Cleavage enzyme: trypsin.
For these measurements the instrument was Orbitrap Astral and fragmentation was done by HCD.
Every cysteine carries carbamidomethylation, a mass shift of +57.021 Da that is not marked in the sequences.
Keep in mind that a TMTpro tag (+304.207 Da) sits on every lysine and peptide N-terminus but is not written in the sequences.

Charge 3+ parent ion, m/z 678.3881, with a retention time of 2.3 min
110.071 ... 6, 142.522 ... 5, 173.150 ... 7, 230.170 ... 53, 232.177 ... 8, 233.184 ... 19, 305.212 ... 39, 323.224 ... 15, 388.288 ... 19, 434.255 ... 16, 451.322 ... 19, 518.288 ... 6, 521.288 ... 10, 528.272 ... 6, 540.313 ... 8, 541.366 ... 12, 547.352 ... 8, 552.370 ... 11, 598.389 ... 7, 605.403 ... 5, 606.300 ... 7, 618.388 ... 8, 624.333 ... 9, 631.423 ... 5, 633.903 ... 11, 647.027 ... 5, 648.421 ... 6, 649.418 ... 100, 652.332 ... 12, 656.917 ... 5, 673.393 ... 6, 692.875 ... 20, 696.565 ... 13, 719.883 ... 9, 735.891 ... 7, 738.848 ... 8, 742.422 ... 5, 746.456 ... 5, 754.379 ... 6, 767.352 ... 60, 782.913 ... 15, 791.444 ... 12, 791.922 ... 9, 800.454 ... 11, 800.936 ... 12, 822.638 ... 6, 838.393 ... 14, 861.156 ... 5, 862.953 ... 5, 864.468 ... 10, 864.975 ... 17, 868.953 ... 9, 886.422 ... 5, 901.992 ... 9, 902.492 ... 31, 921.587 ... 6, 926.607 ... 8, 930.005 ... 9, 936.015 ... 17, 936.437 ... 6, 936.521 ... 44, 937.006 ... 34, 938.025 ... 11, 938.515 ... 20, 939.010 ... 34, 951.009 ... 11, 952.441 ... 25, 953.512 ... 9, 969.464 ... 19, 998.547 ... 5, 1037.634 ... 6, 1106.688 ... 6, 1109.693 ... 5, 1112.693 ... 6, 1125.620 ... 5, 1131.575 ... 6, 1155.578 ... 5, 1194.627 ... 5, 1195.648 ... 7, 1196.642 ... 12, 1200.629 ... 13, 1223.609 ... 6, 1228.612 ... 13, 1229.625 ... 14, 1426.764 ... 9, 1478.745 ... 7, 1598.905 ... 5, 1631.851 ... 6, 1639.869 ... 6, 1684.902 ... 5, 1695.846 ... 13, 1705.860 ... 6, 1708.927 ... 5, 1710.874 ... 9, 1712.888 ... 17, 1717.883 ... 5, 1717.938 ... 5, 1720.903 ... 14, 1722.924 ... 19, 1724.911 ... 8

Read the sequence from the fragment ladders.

The neutral mass of the precursor (m/z 678.3881, 3+) is 2032.142 Da.

y series, C-terminal residue first, counted from water plus a proton (19.018):
y1 451.322: +432.304 = K(+304.21)
y2 552.370: +101.048 = T
y3 649.418: +97.048 = P
The last y ion falls 1383.73 short of MH+, which corresponds to a stretch of undetermined residues

b series, reading in from the N-terminus, initial value a proton (1.007):
b1 434.255: +433.248 = E with the terminal +304.21
b2 521.288: +87.033 = S
b3 652.332: +131.044 = M
b4 767.352: +115.020 = D
b5 838.393: +71.041 = A
b6 952.441: +114.048 = N

Between the cleavages of b 952.441 and y 649.418, by the precursor mass: 432.30 = K(+304.21)

Assigned peptide ESMDANKPTK, theoretical mass 2032.144 Da.

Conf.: 0.99
Identified fragments: intact tag 305.212; b1 434.255; y1 451.322; b2 521.288; y4^2 541.366; y2 552.370; y5^2 598.389; internal-ANK 618.388; a3 624.333; y6^2 633.903; y3 649.418; b3 652.332; b7^2 692.875; b4 767.352; b9-H2O^2 782.913; y9-H2O^2 791.444; b9^2 791.922; y9^2 800.454; b5 838.393; b6 952.441